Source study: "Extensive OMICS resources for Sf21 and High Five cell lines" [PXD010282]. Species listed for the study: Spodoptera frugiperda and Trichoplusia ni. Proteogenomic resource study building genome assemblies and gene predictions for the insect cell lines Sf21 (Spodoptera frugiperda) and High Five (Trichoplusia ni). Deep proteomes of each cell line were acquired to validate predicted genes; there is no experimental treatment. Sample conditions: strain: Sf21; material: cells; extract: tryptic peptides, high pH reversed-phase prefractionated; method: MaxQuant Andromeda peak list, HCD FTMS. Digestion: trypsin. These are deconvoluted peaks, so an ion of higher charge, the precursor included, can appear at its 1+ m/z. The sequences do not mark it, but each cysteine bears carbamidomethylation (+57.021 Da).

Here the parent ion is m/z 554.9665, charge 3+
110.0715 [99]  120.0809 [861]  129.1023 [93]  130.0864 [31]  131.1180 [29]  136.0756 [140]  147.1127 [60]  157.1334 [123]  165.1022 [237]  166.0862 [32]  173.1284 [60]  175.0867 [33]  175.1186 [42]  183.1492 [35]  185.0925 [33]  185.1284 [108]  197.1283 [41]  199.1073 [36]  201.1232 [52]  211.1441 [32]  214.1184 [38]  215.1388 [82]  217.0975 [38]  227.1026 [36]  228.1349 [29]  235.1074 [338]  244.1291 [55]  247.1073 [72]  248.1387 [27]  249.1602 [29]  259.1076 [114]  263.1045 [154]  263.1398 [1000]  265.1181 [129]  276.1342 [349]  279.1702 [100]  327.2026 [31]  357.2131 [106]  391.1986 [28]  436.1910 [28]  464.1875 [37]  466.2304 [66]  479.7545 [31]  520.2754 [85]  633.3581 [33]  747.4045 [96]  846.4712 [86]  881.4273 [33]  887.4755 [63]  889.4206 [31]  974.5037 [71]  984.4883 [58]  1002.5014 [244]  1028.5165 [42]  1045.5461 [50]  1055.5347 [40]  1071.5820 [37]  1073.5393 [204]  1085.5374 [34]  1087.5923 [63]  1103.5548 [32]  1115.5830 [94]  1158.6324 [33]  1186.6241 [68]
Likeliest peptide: DPNHKPELAIALTPF [confident]
PTMs: none
Error: -0.0 ppm
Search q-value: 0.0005
Precursor neutral mass: 1661.878 Da
Termini: one end was not made by the enzyme
Residues whose order the peaks leave open: D1-H4, K5-L8, L12-T13
Marked peaks: 166.09 [y(1)] | 263.14 [y(2)] | 464.19 [b(4)] | 466.23 [b(8)^2] | 1002.50 [b(9)] | 1115.58 [b(10)] | 1186.62 [b(11)] | 984.49 [b(9)-H2O] | 185.09 [a(2)] | 436.19 [a(4)] | 974.50 [a(9)] | 1087.59 [a(10)] | 1158.63 [a(11)] | 110.07 [imm(H)] | 120.08 [imm(F)]